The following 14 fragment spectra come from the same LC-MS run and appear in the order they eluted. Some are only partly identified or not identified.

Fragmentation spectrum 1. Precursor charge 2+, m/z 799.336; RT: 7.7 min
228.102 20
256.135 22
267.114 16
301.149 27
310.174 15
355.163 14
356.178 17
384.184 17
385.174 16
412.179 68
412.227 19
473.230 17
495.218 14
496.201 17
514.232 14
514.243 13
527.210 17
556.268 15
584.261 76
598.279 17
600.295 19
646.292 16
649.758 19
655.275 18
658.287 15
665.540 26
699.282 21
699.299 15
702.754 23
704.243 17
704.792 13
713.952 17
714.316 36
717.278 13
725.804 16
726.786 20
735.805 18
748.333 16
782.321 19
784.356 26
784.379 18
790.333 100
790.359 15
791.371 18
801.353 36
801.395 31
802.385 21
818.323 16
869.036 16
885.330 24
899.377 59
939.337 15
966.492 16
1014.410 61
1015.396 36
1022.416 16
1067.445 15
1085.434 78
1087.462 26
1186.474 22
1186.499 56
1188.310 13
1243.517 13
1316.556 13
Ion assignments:
- int QTA, 301.149
- a4, 384.184
- b4, 412.179
- y4, 412.227
- b5-H2O, 495.218
- b5-NH3, 496.201
- a6, 556.268
- b6, 584.261
- y6, 598.279
- b7, 699.299
- b15-H2O(2+), 717.278
- y8, 784.356
- p-H2O(2+), 790.333
- y9, 899.377
- y10, 1014.410
- y11-H2O, 1067.445
- y11, 1085.434
- y12, 1186.499
Possible peptides: {"GPEQTADDADDAAGHK": 0.90}

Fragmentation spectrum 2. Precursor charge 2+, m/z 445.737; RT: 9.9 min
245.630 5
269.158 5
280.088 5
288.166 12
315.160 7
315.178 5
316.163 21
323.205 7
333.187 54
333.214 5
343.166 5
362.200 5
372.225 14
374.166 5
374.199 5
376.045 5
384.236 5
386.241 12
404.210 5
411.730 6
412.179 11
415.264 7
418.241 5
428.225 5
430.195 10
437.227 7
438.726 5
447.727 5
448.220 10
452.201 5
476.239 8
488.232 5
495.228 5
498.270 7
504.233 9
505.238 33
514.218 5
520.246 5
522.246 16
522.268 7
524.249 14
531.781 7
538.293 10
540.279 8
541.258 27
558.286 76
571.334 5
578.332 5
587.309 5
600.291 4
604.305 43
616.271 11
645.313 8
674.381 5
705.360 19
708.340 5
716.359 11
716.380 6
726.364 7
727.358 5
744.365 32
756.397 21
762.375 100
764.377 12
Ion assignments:
- b3-H2O, 269.158
- y2-H2O, 315.178
- y2-NH3, 316.163
- y2, 333.187
- b4, 386.241
- p-NH3(2+), 437.227
- y3, 448.220
- y4, 505.238
- b6-H2O, 540.279
- b6-NH3, 541.258
- b6, 558.286
- y5, 604.305
- y6, 705.360
- b7-H2O, 726.364
- b7, 744.365
- y7, 762.375
Possible peptides: {"KGTVGDWK": 0.99}

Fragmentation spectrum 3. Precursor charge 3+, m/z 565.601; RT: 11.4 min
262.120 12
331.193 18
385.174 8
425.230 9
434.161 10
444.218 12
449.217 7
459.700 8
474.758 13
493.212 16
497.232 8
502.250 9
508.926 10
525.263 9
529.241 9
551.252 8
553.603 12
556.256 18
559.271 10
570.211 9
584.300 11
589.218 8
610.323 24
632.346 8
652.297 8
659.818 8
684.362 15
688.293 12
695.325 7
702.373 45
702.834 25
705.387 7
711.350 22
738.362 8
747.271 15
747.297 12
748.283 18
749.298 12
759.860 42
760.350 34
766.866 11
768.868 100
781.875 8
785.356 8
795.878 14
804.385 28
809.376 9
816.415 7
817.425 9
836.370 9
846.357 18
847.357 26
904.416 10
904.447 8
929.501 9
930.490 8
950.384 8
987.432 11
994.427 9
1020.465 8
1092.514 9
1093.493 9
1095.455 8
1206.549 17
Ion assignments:
- int FN, 262.120
- y3, 331.193
- y7(2+), 425.230
- y8(2+), 474.758
- y10(2+), 610.323
- y6-H2O, 684.362
- y6, 702.373
- y12-NH3(2+), 702.834
- y12(2+), 711.350
- b7, 747.297
- y13-H2O(2+), 759.860
- y13-NH3(2+), 760.350
- y13(2+), 768.868
- y14-NH3(2+), 795.878
- y14(2+), 804.385
- b8, 846.357
- y8-H2O, 930.490
Possible peptides: {"SADSDRDVFNEKPSK": 0.99}

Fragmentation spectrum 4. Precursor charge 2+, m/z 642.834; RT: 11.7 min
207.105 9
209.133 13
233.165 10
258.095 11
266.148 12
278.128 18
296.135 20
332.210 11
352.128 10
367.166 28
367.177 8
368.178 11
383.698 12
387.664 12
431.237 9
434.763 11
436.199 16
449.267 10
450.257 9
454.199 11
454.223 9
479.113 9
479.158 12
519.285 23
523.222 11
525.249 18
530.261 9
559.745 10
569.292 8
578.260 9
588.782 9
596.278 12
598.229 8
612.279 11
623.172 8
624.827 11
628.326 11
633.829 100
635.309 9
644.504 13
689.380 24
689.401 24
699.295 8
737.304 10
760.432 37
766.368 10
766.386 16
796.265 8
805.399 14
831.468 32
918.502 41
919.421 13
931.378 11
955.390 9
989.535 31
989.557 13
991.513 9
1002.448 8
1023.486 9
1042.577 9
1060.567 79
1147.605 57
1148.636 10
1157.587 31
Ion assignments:
- b3-H2O, 278.128
- b3, 296.135
- b4, 367.177
- b9(2+), 383.698
- b5-H2O, 436.199
- b5, 454.199
- y5, 519.285
- b6, 525.249
- b7-H2O, 578.260
- b7, 596.278
- p-H2O(2+), 633.829
- y7, 689.401
- y8, 760.432
- b9, 766.386
- y9, 831.468
- y10, 918.502
- y11, 989.535
- y12-H2O, 1042.577
- y12, 1060.567
- y13, 1147.605
Possible peptides: {"HSAASAAAVAVSSR": 0.99}

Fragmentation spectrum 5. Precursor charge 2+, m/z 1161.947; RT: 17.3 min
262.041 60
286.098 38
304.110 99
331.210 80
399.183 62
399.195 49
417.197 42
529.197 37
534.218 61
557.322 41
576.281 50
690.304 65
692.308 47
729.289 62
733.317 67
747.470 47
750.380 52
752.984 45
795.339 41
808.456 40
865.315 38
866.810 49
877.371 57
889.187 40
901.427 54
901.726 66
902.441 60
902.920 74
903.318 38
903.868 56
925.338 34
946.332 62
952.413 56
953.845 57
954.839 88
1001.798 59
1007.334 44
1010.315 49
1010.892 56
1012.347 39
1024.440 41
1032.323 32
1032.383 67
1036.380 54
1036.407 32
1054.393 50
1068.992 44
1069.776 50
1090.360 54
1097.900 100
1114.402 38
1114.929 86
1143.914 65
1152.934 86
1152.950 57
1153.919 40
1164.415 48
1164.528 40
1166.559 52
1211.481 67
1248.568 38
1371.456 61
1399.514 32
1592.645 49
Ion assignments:
- b3-H2O, 286.098
- b3, 304.110
- y3, 331.210
- b4-H2O, 399.183
- b4, 417.197
- y6, 690.304
- y16(2+), 903.318
- b8, 925.338
- y17(2+), 953.845
- y9, 1036.407
- p-H2O(2+), 1152.934
Possible peptides: {"ESSITSC(+57.02)C(+57.02)STSSC(+57.02)DADDEGVR": 0.90}

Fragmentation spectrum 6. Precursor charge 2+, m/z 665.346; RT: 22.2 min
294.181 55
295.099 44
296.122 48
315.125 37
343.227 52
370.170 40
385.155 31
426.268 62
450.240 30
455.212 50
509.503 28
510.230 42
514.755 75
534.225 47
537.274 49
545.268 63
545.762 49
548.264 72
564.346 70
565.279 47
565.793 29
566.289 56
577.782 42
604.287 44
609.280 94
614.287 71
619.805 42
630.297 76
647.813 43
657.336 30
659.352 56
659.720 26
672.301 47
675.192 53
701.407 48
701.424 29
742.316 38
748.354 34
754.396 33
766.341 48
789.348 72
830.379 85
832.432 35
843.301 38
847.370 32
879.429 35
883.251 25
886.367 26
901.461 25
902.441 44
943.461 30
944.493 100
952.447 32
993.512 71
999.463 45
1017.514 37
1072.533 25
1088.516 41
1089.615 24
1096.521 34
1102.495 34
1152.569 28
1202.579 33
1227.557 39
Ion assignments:
- y4, 564.346
- y5, 701.407
- b7, 766.341
- b8, 879.429
- y7, 944.493
Possible peptides: {"ISNAQDHLLYR": 0.90}

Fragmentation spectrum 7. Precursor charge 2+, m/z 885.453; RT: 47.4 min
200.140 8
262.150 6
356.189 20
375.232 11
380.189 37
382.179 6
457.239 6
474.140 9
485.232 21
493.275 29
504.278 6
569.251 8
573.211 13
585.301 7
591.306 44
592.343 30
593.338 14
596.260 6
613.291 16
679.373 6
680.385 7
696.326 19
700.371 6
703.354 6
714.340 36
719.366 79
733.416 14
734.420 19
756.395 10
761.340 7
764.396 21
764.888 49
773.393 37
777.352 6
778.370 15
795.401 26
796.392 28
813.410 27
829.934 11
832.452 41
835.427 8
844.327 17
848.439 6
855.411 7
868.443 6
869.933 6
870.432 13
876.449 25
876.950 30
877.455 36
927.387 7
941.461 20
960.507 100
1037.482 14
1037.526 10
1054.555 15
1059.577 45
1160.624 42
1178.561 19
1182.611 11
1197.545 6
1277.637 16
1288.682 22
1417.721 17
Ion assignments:
- b3, 380.189
- b4, 493.275
- b5, 592.343
- b6, 679.373
- b13(2+), 703.354
- y7, 733.416
- y14(2+), 764.396
- y8, 848.439
- p-H2O(2+), 876.449
- p-NH3(2+), 876.950
- p-NH3(2+) isotope, 877.455
- b9, 1037.482
- y11, 1178.561
- y12, 1277.637
Possible peptides: {"EIHLVSNEDPTVAAFK": 0.95}

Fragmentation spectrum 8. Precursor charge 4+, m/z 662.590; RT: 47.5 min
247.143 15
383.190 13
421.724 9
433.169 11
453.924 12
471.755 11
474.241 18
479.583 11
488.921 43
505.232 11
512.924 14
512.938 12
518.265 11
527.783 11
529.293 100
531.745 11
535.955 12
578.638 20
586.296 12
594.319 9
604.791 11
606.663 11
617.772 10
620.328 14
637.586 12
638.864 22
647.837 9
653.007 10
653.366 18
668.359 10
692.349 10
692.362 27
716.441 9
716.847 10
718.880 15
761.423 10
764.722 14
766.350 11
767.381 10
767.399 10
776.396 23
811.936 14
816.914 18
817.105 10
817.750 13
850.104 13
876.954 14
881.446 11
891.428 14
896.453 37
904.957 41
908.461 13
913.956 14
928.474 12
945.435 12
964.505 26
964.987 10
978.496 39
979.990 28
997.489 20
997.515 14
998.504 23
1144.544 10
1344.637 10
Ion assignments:
- int PGDI, 383.190
- int YPGD, 433.169
- b12(3+), 488.921
- b9(2+), 527.783
- y5, 529.293
- y6, 692.362
- b13-H2O(2+), 767.399
- b13(2+), 776.396
- b14-H2O(2+), 816.914
- y8, 896.453
- b16(2+), 904.957
- b17(2+), 978.496
- y9, 997.489
Possible peptides: {"TPLLHQHNLLHC(+57.02)SVTGFYPGDIK": 0.90}

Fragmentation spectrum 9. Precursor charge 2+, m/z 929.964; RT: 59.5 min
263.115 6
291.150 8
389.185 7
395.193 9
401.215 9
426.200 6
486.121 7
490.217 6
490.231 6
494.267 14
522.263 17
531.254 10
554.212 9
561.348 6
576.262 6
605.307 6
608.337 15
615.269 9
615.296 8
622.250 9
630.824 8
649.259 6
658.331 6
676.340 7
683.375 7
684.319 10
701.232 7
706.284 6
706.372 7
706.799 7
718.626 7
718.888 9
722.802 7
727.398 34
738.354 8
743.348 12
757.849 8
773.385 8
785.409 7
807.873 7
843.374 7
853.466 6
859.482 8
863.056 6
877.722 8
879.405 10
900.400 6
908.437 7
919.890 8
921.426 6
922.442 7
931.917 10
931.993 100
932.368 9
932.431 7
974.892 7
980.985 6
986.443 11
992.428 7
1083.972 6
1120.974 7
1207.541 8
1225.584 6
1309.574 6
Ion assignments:
- b5, 522.263
- y5, 608.337
- y13(2+), 773.385
Possible peptides: {"LAEAHPDC(+57.02)LMLNFTVK": 0.60, "other": 0.40}

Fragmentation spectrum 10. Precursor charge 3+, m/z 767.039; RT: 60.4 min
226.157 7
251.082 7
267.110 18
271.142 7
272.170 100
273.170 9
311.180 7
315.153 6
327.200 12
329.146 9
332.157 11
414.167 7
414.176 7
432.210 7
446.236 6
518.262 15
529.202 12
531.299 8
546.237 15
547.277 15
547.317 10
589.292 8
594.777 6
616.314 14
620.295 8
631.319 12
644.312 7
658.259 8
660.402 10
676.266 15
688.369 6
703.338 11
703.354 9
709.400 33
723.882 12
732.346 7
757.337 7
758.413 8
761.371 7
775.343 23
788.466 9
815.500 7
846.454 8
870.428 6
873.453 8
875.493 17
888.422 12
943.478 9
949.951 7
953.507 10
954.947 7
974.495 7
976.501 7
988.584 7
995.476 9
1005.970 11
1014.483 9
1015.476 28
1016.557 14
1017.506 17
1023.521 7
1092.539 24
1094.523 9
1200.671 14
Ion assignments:
- b2, 267.110
- y2, 272.170
- int EAAG, 329.146
- b3, 414.176
- b4, 529.202
- b5-H2O, 658.259
- b5, 676.266
- y6, 709.400
- b6-H2O, 757.337
- p-NH3(3+), 761.371
- b6, 775.343
- b7-H2O, 870.428
- b7, 888.422
- y17(2+), 943.478
- b18-NH3(2+), 1005.970
- b18(2+), 1014.483
- y9, 1023.521
Possible peptides: {"EHFDFVLTSEAAGWPKPDPR": 0.90}
Probably co-isolated: ITESDLSQLTASIR/2 at m/z 767.41, with b5 546.237, y5 547.317, y6 660.402, y7 788.466, y8 875.493

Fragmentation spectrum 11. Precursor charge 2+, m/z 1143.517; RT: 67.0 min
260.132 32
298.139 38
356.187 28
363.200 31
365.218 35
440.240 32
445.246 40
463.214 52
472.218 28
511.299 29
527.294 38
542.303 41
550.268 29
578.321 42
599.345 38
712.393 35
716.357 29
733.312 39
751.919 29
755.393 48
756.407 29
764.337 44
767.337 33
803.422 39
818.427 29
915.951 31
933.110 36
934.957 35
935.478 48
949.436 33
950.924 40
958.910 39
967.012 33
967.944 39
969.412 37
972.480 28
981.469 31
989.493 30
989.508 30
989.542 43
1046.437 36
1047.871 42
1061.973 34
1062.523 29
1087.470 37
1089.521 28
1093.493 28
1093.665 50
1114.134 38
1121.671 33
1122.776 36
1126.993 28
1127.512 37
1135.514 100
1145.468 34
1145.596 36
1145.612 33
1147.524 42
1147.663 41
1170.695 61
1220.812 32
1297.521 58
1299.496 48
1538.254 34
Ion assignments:
- b8, 755.393
- y7, 764.337
- y17(2+), 958.910
- b10-NH3, 972.480
- b10, 989.508
- y11, 1297.521
Possible peptides: {"LGQAQGSLSFC(+57.02)MLEASQDMGR": 0.60, "other": 0.40}

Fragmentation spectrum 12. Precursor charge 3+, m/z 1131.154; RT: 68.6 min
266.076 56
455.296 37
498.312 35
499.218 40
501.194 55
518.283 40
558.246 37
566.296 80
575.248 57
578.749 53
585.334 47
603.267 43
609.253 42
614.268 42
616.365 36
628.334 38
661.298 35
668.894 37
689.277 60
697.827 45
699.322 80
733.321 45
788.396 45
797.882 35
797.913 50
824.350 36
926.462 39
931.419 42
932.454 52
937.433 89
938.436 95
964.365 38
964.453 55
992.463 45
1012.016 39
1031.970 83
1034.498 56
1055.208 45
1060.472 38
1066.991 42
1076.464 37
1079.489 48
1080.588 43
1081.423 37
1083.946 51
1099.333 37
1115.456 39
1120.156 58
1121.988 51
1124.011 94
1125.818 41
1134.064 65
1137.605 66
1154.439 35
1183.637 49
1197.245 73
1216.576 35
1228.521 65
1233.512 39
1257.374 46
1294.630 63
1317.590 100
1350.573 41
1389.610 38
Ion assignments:
- y10(2+), 603.267
- b12(2+), 697.827
- y7, 932.454
- b7, 937.433
- b7 isotope, 938.436
- b8, 1034.498
- y19-H2O(2+), 1076.464
Possible peptides: {"HQLWEGWPTSATDDSMC(+57.02)LAESGLSYPC(+57.02)HR": 0.60, "other": 0.40}

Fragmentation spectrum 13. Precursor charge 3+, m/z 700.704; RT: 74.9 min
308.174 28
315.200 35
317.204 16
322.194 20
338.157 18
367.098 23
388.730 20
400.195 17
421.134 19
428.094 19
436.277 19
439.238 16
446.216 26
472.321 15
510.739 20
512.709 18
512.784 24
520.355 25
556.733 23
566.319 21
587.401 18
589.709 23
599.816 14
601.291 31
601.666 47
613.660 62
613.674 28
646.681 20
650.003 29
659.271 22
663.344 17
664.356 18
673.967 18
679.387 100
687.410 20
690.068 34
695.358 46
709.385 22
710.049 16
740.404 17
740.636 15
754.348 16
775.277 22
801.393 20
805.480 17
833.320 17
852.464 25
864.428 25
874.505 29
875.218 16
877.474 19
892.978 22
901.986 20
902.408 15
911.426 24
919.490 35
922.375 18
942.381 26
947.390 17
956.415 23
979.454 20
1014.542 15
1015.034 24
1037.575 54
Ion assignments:
- y3, 315.200
- b3, 400.195
- b8(2+), 439.238
- b7, 740.404
- b13(2+), 801.393
- y8, 874.505
- b8, 877.474
- y16(2+), 919.490
- y9, 1037.575
Possible peptides: {"YVHGIAVHWYLDFLAPAK": 0.90}

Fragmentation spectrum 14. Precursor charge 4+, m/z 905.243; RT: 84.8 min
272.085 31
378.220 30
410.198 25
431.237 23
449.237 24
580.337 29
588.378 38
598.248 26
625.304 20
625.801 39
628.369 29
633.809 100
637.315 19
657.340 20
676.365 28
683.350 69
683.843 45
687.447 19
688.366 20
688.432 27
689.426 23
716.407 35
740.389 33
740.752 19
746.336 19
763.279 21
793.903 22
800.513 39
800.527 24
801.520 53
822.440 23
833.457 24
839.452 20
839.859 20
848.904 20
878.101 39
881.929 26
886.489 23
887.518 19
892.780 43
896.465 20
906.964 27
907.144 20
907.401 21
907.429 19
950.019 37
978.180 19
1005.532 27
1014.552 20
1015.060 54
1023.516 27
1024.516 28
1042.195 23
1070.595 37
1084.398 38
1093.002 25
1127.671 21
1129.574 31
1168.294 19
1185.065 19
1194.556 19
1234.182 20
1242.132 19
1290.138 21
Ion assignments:
- y6, 588.378
- b11-NH3(2+), 625.304
- b11(2+), 633.809
- y18(3+), 676.365
- b12(2+), 683.350
- y7, 687.447
- y8, 800.527
- y17(2+), 950.019
- b9-H2O, 1005.532
- b9, 1023.516
- b9 isotope, 1024.516
- y19(2+), 1070.595
- y22(2+), 1234.182
Possible peptides: {"VMDTHLVNIQDVILQENLEKEDQILVSLAGLK": 0.90}

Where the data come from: Origin (species): Homo sapiens. Cleavage enzyme: trypsin. Instrument for these spectra: autoflex.